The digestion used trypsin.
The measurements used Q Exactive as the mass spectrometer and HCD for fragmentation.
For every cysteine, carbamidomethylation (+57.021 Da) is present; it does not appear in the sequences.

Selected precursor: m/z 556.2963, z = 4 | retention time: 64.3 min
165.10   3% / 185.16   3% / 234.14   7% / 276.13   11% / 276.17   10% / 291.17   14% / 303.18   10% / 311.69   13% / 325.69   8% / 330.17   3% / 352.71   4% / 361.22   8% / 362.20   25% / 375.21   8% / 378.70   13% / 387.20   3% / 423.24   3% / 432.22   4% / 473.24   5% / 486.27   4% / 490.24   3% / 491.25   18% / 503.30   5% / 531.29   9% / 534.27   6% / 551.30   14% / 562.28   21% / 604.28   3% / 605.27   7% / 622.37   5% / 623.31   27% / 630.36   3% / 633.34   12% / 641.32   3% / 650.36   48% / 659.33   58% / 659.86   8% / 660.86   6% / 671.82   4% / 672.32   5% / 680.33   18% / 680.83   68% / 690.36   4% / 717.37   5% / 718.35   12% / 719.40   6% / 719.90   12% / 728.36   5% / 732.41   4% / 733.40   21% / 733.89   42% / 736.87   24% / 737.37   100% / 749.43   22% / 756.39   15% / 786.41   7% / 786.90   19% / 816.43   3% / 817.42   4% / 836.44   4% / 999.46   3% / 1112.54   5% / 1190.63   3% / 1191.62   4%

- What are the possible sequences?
    FKFQVVIN(+0.98)GREFPPAEAGSK: 0.95

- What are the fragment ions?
  * 234.14 = y2
* 276.13 = internal-FQ
* 276.17 = b2
* 291.17 = y3
* 325.69 = b5++
* 330.17 = y7++
* 362.20 = y4
* 378.70 = y8++
* 423.24 = b3
* 473.24 = y5-H2O
* 490.24 = internal-GREF
* 491.25 = y5
* 503.30 = internal-KFQV
* 534.27 = b4-NH3
* 551.30 = b4
* 562.28 = y6
* 622.37 = a5
* 623.31 = y12++
* 633.34 = b5-NH3
* 641.32 = y7-H2O
* 650.36 = b5
* 659.33 = y7
* 671.82 = y13-H2O++
* 672.32 = y13-NH3++
* 680.83 = y13++
* 728.36 = y14-H2O++
* 732.41 = b6-NH3
* 733.89 = b12++
* 737.37 = y14++
* 749.43 = b6
* 756.39 = y8
* 786.90 = y15++
* 836.44 = y16++

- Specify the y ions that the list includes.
  y2, y3, y4, y5, y6, y7, y8, y12, y13, y14, y15 and y16.

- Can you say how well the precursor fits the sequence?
  Calculated m/z: 556.2956; error: +1.3 ppm.

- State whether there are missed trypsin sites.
  2 altogether: after K2 and R10.